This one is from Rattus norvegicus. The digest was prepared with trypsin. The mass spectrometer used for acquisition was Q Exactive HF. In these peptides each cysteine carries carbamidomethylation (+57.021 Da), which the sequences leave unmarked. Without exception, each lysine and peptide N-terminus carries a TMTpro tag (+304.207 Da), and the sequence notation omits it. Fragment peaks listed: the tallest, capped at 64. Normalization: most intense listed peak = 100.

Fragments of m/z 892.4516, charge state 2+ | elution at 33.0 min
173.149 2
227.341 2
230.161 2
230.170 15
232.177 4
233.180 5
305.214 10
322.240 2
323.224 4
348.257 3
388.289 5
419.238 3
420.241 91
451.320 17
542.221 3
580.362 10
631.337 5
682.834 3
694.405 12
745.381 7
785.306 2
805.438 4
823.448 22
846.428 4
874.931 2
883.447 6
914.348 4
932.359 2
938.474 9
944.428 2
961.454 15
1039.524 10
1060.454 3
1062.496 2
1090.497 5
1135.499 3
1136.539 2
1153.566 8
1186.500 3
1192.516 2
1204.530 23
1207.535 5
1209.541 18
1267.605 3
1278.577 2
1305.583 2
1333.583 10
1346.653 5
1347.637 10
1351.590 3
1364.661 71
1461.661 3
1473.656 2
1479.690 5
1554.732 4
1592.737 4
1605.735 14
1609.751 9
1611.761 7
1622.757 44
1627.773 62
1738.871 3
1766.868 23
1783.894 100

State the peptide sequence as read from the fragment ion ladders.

Charge 2+ and m/z 892.4516 put the neutral mass of the precursor at 1782.889 Da.

y series, read from the C-terminus, starting from water plus a proton (19.018):
y1 451.320: +432.302 = K(+304.21)
y2 580.362: +129.042 = E
y3 694.405: +114.043 = N
y4 823.448: +129.043 = E
y5 938.474: +115.026 = D
y6 1039.524: +101.050 = T
y7 1153.566: +114.042 = N
y8 1267.605: +114.039 = N
y9 1364.661: +97.056 = P
Last y -> MH+ (whole peptide): 419.23 = D with the terminal +304.21

b series from the N-terminal end, starting value H+ (1.007):
b1 420.241: +419.234 = D with the terminal +304.21
b3 631.337: +211.096 = a gap that may be N + P (this step gives no order)
b4 745.381: +114.044 = N
b5 846.428: +101.047 = T
b6 961.454: +115.026 = D
b7 1090.497: +129.043 = E
b8 1204.530: +114.033 = N
b9 1333.583: +129.053 = E
Delta mass, final b ion to full peptide (MH+ minus water): 432.30 = K(+304.21)

We match the spectrum to DPNNTDENEK, calculated mass 1782.888 Da.

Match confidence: secure, 99%
Labelled peaks:
  1783.894 precursor+
  420.241 b1+
  1364.661 y9+
  1204.530 b8+
  823.448 y4+
  451.320 y1+
  961.454 b6+
  694.405 y3+
  1333.583 b9+
  305.214 whole tag
  1347.637 y9-NH3+
  580.362 y2+
  1039.524 y6+
  938.474 y5+
  1153.566 y7+
  745.381 b4+
  883.447 precursor-H2O++
  1346.653 y9-H2O+
  1090.497 b7+
  631.337 b3+
  846.428 b5+
  805.438 y4-H2O+
  1267.605 y8+
  542.221 int(PNNTD)
  682.834 y9++
  1062.496 a7+
  944.428 b6-NH3+
  1136.539 y7-NH3+
  1305.583 a9+